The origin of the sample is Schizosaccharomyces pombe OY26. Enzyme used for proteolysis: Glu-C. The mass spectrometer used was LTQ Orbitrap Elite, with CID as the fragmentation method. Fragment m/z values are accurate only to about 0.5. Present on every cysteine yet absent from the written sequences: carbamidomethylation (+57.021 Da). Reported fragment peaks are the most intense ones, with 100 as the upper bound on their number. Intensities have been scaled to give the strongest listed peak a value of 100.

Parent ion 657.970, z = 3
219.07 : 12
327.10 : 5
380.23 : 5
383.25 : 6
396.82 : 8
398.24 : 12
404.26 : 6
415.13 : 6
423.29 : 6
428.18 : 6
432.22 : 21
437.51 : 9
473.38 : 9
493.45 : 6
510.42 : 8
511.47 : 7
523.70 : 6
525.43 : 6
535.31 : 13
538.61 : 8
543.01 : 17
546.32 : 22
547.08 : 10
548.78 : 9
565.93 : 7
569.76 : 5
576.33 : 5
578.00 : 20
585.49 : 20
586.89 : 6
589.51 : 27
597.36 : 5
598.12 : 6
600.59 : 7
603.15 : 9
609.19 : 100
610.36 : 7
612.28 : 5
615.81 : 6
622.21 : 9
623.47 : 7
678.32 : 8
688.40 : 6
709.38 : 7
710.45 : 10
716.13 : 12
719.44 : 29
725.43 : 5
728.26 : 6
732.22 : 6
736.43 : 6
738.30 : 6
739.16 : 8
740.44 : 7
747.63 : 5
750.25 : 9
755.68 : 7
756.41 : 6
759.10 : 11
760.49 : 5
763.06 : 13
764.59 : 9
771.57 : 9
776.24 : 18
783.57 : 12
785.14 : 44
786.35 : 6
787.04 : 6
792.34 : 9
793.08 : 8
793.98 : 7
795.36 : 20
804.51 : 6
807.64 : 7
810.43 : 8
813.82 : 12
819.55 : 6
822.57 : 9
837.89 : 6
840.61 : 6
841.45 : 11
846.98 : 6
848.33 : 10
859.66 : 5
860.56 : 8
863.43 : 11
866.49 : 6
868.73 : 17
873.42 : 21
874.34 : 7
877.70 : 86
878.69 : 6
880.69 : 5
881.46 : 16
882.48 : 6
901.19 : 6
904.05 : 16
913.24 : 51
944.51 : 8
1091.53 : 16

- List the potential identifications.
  {"MQASGTFSAPKAPYMGQAE": "firm"}

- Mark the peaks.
  * 219.07 = y2+
* 404.26 = y4+
* 432.22 = b9-H2O++
* 535.31 = y5+
* 546.32 = y10++
* 576.33 = b6+
* 589.51 = b12++
* 710.45 = b14-H2O++
* 719.44 = b14++
* 785.14 = b15++
* 792.34 = b8-H2O+
* 795.36 = y7+
* 810.43 = b8+
* 813.82 = b16++
* 863.43 = b9-H2O+
* 866.49 = y8+
* 877.70 = b17++
* 881.46 = b9+
* 882.48 = b9+ M+1
* 904.05 = b18-H2O++
* 913.24 = b18++
* 1091.53 = y10+

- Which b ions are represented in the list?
  b6, b8, b9, b12, b14, b15, b16, b17 and b18.

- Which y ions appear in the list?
  y2, y4, y5, y7, y8 and y10.

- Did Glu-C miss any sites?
  Count: 0.